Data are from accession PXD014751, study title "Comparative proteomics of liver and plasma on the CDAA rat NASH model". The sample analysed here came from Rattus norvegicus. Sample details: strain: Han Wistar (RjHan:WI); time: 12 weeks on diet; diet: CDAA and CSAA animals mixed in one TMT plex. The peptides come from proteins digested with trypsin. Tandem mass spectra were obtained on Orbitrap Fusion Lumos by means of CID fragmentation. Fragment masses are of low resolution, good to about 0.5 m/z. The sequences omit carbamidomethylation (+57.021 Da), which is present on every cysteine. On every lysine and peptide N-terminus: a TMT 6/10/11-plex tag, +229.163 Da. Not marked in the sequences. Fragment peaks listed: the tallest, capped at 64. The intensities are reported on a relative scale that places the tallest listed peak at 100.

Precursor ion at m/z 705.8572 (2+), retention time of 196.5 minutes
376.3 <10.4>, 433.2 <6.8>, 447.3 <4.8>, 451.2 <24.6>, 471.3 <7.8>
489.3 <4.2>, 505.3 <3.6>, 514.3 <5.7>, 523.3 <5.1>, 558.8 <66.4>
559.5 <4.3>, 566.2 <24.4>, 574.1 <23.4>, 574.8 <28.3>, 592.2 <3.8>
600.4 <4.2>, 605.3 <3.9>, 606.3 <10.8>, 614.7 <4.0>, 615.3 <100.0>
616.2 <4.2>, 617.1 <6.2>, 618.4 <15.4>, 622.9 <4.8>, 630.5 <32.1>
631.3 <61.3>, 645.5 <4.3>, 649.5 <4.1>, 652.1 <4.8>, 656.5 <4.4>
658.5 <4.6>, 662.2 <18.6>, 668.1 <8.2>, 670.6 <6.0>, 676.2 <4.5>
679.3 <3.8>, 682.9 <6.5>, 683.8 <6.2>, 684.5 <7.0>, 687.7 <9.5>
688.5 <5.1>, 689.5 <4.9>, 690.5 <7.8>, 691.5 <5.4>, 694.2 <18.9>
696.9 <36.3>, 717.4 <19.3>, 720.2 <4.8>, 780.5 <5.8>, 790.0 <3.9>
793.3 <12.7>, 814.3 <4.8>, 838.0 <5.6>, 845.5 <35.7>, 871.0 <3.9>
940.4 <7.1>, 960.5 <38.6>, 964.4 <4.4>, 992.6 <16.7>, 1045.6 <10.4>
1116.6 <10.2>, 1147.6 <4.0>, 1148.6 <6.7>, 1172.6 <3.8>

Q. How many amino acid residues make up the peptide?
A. Number of residues: 11.

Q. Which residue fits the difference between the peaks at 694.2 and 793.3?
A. The gap amounts to 99.1; the matching residue is valine (V) at residue mass 99.1.

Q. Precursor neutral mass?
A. The calculation (m/z − 1.00728) × 2 returns 1409.700 Da.

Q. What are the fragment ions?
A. 960.5 -> b7+, 696.9 -> p-H2O++, 845.5 -> b6+, 451.2 -> y4+, 566.2 -> y5+, 717.4 -> b5+, 694.2 -> y6+, 618.4 -> b4+, 793.3 -> y7+, 471.3 -> b3+, 940.4 -> y8+, 433.2 -> y4-H2O+, 676.2 -> y6-H2O+, 600.4 -> b4-H2O+, 1172.6 -> b9+

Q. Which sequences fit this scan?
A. GLAFVQDPDGY
Probability correct: 99%

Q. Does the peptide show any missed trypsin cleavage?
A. Count: 0.

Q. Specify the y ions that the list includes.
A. y4, y5, y6, y7 and y8.